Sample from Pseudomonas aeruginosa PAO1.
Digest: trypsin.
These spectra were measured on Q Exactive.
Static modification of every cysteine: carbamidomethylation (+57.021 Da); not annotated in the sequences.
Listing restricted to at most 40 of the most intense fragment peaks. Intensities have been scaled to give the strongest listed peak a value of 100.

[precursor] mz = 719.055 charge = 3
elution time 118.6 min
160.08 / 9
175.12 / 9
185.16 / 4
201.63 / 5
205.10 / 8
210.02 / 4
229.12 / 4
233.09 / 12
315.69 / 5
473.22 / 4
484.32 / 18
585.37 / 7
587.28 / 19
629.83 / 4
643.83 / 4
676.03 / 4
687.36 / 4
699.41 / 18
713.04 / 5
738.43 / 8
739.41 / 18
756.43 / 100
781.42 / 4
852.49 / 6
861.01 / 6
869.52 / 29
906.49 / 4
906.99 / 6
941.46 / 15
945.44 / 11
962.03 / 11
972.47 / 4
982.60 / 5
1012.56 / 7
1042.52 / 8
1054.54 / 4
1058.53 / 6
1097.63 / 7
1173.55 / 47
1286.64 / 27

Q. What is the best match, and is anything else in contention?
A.
* MTSDSRPAVLDLIGNTPLVR: secure, 99%

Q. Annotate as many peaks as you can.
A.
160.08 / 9 [n/a]
175.12 / 9 [y1]
185.16 / 4 [n/a]
201.63 / 5 [n/a]
205.10 / 8 [a2]
210.02 / 4 [n/a]
229.12 / 4 [LD internal]
233.09 / 12 [b2]
315.69 / 5 [n/a]
473.22 / 4 [b9^2+]
484.32 / 18 [y4]
585.37 / 7 [y5]
587.28 / 19 [b11^2+]
629.83 / 4 [n/a]
643.83 / 4 [b12^2+]
676.03 / 4 [n/a]
687.36 / 4 [n/a]
699.41 / 18 [y6]
713.04 / 5 [n/a]
738.43 / 8 [y7-H2O]
739.41 / 18 [y7-NH3]
756.43 / 100 [y7]
781.42 / 4 [n/a]
852.49 / 6 [y8-NH3]
861.01 / 6 [y16^2+]
869.52 / 29 [y8]
906.49 / 4 [n/a]
906.99 / 6 [n/a]
941.46 / 15 [n/a]
945.44 / 11 [b9]
962.03 / 11 [y18^2+]
972.47 / 4 [n/a]
982.60 / 5 [y9]
1012.56 / 7 [y19^2+]
1042.52 / 8 [n/a]
1054.54 / 4 [n/a]
1058.53 / 6 [b10]
1097.63 / 7 [y10]
1173.55 / 47 [b11]
1286.64 / 27 [b12]

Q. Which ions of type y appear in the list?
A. y1, y4, y5, y6, y7, y8, y9, y10, y16, y18 and y19.

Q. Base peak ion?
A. Identity of m/z 756.43: y7 - the last 7 residues (GNTPLVR), charge 1+.